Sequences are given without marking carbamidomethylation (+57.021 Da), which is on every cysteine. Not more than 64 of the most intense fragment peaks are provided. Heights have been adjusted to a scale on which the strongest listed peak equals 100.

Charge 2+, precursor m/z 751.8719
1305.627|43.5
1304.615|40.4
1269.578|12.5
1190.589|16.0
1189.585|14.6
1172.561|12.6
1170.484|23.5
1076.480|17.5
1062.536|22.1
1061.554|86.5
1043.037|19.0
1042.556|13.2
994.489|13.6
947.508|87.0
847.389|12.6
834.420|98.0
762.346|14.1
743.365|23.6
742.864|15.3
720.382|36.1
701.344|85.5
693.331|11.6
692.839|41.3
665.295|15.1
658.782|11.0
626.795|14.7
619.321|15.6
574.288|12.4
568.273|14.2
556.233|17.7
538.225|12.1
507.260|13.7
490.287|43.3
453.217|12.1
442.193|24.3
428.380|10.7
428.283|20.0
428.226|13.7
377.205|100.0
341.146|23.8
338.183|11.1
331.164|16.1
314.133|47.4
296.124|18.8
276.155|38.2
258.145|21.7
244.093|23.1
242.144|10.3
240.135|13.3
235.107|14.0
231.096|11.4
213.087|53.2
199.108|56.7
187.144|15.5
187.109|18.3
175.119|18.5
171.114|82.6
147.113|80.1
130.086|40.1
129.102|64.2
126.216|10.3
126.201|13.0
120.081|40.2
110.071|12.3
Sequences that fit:
1. TPDQNLNTELTEK (confident, 99%)
Calculated mass: 1501.7260 Da | Precursor error: +2.1 ppm | Backbone bonds with an ion: 12 of 12 | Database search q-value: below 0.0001 | Residues the ladder does not order: none
Assignments:
129.102 → y1-H2O
130.086 → y1-NH3
147.113 → y1
171.114 → a2
199.108 → b2
213.087 → int PD
231.096 → int TE
244.093 → int DQ
258.145 → y2-H2O
276.155 → y2
296.124 → b3-H2O
314.133 → b3
341.146 → int PDQ
377.205 → y3
442.193 → b4
490.287 → y4
538.225 → b5-H2O
556.233 → b5
568.273 → int PDQNL
619.321 → y5
692.839 → y12-NH3++
701.344 → y12++
720.382 → y6
742.864 → precursor-H2O++
743.365 → precursor-NH3++
834.420 → y7
947.508 → y8
1061.554 → y9
1172.561 → y10-NH3
1189.585 → y10
1190.589 → y10 isotope
1304.615 → y11
1305.627 → y11 isotope

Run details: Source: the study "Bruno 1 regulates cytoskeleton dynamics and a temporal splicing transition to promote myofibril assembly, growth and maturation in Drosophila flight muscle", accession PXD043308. The sample analysed here came from Drosophila melanogaster. Recorded for this sample: material: flight muscle. Digestion: trypsin. Instrument = Q Exactive HF; fragmentation = HCD.